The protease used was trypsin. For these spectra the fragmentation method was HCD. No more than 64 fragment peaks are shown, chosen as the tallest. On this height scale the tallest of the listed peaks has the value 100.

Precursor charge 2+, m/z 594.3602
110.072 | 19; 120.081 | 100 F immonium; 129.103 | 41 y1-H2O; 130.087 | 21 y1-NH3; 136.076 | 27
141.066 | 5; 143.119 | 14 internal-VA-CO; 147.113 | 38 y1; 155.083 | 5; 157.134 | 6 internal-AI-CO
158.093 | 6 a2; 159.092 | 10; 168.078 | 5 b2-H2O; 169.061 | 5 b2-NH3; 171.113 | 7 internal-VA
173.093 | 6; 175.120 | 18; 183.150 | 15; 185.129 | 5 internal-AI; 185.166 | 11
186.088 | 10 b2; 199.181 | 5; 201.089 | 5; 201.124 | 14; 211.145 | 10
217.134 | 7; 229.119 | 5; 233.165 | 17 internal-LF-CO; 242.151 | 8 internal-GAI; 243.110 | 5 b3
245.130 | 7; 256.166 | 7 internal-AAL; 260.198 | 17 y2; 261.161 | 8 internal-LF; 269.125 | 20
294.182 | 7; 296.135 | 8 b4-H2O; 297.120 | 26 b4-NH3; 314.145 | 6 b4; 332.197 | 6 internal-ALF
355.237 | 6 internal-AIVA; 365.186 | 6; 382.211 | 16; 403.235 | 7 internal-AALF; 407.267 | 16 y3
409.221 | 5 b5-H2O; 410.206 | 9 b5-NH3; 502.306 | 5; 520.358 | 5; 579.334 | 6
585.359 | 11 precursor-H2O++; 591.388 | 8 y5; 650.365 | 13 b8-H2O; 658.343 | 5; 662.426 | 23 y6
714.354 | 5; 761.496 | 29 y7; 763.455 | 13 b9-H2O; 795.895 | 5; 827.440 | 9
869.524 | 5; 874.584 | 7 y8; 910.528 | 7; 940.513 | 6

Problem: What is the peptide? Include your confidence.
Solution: {"QGGAIVAALFLK": "high"}

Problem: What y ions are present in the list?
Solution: y1, y2, y3, y5, y6, y7 and y8.

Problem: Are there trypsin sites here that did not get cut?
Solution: It has none.

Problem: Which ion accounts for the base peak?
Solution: m/z 120.081 represents F immonium, namely the immonium ion of phenylalanine.

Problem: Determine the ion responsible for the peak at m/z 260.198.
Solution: The signal at m/z 260.198 corresponds to y2, namely the last 2 residues (LK), charge 1+.